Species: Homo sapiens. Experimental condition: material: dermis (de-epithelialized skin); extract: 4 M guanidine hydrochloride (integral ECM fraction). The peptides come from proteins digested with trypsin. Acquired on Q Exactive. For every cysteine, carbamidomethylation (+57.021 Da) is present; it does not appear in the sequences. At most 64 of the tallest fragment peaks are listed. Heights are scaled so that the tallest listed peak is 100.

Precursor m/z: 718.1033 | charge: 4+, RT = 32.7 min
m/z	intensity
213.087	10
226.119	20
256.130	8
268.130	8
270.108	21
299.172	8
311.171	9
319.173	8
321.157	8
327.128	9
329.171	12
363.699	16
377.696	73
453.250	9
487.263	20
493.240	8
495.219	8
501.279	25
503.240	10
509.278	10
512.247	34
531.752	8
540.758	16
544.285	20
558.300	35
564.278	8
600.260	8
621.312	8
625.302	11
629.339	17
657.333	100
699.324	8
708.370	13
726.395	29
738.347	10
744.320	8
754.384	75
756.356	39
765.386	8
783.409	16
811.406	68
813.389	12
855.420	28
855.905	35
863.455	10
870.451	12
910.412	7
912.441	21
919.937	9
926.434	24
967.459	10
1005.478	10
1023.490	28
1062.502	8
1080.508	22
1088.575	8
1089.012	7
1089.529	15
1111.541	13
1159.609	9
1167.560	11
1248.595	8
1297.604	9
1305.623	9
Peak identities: 501.279 = y5+ | 558.300 = y6+ | 629.339 = y7+ | 726.395 = y8+ | 363.699 = y8++ | 783.409 = y9+ | 870.451 = y10+ | 1111.541 = y13+ | 1297.604 = y15+ | 855.905 = y19++ | 919.937 = y21++ | 1089.012 = y25++ | 863.455 = b10+ | 1088.575 = b13+ | 1159.609 = b14+ | 708.370 = y8-H2O+ | 1023.490 = y24-H2O++ | 1080.508 = y25-NH3++ | 311.171 = b4-H2O+ | 226.119 = internal-GPA | 256.130 = internal-TGP | 268.130 = internal-GPP[Oxidation] | 493.240 = internal-PP[Oxidation]GPAG | 600.260 = internal-P[Oxidation]GDKGE
Candidate sequences:
1. GLTGPIGPP[Oxidation]GPAGAP[Oxidation]GDKGESGPSGPAGPTGAR (prob. 0.35)
Neutral mass: 2868.384 Da